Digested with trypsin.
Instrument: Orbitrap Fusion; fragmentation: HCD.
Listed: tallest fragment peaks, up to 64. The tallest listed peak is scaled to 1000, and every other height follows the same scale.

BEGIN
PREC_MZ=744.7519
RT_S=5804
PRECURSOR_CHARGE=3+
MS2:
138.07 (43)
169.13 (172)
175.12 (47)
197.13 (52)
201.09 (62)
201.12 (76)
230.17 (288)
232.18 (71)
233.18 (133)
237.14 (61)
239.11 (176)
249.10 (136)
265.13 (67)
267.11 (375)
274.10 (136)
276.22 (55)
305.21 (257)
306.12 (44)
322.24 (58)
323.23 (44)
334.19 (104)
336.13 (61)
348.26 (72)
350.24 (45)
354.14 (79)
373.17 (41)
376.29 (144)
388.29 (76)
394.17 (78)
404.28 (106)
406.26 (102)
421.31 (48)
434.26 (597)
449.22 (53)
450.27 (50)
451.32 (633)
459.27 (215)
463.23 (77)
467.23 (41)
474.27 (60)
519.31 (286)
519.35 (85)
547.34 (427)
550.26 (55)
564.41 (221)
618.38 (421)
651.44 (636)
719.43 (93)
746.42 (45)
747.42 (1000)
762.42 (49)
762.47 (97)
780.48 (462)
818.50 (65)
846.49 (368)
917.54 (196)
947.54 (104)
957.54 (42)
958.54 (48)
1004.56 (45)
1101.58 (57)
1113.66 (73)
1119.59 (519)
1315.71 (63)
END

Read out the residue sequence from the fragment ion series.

The precursor's neutral mass is 2231.234 Da, given m/z 744.7519 and charge 3+.

We read the y series from the C-terminus, starting from water plus a proton (19.018):
y1 451.32: +432.30 = K(+304.21)
y2 564.41: +113.09 = L/I
y3 651.44: +87.03 = S
y4 780.48: +129.04 = E
y5 917.54: +137.06 = H
y7 1113.66: +196.12 = possibly P + V (order not shown)
Difference between MH+ and the last y ion: 1118.58 = a gap, not read here

b ladder, read from the N-terminal end, beginning with a proton (1.007):
b1 434.26: +433.25 = E with the terminal +304.21
b2 547.34: +113.08 = L/I
b3 618.38: +71.04 = A
b4 747.42: +129.04 = E
b5 846.49: +99.07 = V
b6 947.54: +101.05 = T
b7 1004.56: +57.02 = G
b8 1119.59: +115.03 = D
b10 1315.71: +196.12 = possibly P + V (order not shown)

Combined: (+304.21)-ELAEVTGD(196.12 Da)HESLK(+304.21). These steps give only the mass of each gap. Mass does not tell L from I, so L stands for either.

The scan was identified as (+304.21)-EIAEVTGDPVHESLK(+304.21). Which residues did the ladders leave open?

The gap of 196.12 is PV, calculated 196.121.
The whole peptide comes to 2231.229 Da, against 2231.234 measured.

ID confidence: 99%
Interpreted peaks: 747.42 b4; 651.44 y3; 451.32 y1; 434.26 b1; 1119.59 b8; 780.48 y4; 547.34 b2; 618.38 b3; 267.11 internal HE; 846.49 b5; 305.21 whole tag; 564.41 y2; 459.27 y5^2+; 917.54 y5; 239.11 internal HE-CO; 169.13 internal PV-CO; 274.10 internal TGD; 249.10 internal HE-H2O; 334.19 internal PVH; 947.54 b6; 406.26 a1; 762.47 y4-H2O; 719.43 a4; 519.35 a2; 354.14 internal HES; 463.23 internal PVHE; 201.12 internal VT; 1113.66 y7; 818.50 a5; 1315.71 b10; 201.09 internal AE; 336.13 internal HES-H2O; 237.14 internal VH; 1101.58 b8-H2O; 550.26 internal PVHES; 449.22 internal DPVH; 197.13 internal PV; 450.27 y5-H2O^2+; 1004.56 b7; 373.17 internal VTGD; 467.23 internal HESL